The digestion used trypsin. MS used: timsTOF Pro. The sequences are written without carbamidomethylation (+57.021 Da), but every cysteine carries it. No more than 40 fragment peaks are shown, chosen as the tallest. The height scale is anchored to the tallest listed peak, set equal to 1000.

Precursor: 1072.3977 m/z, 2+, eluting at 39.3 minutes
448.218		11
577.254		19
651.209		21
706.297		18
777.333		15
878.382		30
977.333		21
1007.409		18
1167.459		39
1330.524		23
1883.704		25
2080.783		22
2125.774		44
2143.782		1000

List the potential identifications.
MEDAGM(ox)YYCETAEEGTDR
Est. probability: 0.90
Next best: M(ox)EDAGMYYCETAEEGTDR 0.10
The doubt is over which residue is modified.

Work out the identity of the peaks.
2143.78,prec
1167.46,y10
878.38,y8
1883.70,y16
1330.52,y11
651.21,b6
977.33,b8
577.25,y5
1007.41,y9
706.30,y6
777.33,y7
448.22,y4

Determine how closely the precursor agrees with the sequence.
Compared with the calculated m/z (1072.3981), the error amounts to -0.4 ppm.

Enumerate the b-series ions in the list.
b6 and b8.